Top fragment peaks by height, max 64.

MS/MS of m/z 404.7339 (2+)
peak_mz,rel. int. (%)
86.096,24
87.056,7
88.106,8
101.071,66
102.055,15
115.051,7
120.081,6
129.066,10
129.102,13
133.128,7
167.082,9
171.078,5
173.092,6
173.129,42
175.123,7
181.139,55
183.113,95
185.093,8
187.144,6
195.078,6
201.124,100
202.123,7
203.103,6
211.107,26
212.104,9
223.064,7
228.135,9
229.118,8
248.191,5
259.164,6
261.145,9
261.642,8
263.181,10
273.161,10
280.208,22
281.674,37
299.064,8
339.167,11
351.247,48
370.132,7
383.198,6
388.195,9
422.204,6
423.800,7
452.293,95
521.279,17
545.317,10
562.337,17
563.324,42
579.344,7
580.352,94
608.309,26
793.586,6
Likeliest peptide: EVQTAVR(+6.02)
Confidence in the match: near certain, 99%
Modified residues: a heavy SILAC label on R7
Theoretical neutral mass: 807.4546 Da
Share of listed intensity explained: 60%
Backbone bonds with an ion: 5 of 6
Neutral mass: 807.453 Da
Ion assignments: a2 at 201.124 | y4 at 452.293 | y5 at 580.352 | immonium Q at 101.071 | y1 at 181.139 | y3 at 351.247 | y5-NH3 at 563.324 | y5-H2O++ at 281.674 | b2-H2O at 211.107 | y2 at 280.208 | y5-H2O at 562.337 | a1 at 102.055 | b3-H2O at 339.167 | y2-NH3 at 263.181 | internal VQ at 228.135 | b2 at 229.118 | internal TA at 173.092

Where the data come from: The sample comes from Homo sapiens. Experimental condition: strain: HAP1; material: cells; dose: 5 µM; time: 4 hours; extract: diGly (ubiquitin remnant) peptide enrichment. The peptides come from proteins digested with trypsin. How were the spectra acquired? On Q Exactive Plus, using HCD.